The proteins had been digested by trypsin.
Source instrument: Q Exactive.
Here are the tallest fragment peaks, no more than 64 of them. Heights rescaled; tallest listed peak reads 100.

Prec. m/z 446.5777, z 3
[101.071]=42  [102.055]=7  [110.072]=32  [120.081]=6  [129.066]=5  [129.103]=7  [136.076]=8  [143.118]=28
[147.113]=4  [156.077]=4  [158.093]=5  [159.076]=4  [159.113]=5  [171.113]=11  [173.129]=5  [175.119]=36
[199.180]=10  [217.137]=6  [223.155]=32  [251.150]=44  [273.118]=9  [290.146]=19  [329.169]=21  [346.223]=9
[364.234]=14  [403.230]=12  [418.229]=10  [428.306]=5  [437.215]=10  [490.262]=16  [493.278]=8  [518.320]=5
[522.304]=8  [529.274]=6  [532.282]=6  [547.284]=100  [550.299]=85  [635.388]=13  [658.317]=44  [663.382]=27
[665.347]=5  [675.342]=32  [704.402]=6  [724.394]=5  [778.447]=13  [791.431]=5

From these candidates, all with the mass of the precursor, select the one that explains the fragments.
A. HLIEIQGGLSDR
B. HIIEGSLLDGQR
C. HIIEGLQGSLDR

Option C: HIIEGLQGSLDR. Matched b and y ions per candidate: 8 for A, 5 for B and 11 for C.

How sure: firm, 99%
Labelled peaks: 175.119 y1+ | 290.146 y2+ | 403.230 y3+ | 490.262 y4+ | 547.284 y5+ | 675.342 y6+ | 251.150 b2+ | 364.234 b3+ | 493.278 b4+ | 550.299 b5+ | 663.382 b6+ | 158.093 y1-NH3+ | 273.118 y2-NH3+ | 529.274 y5-H2O+ | 658.317 y6-NH3+ | 329.169 y6-H2O++ | 346.223 b3-H2O+ | 223.155 a2+ | 522.304 a5+ | 635.388 a6+ | 143.118 internal-GL-CO | 171.113 internal-GL | 101.071 Q immonium | 102.055 E immonium | 110.072 H immonium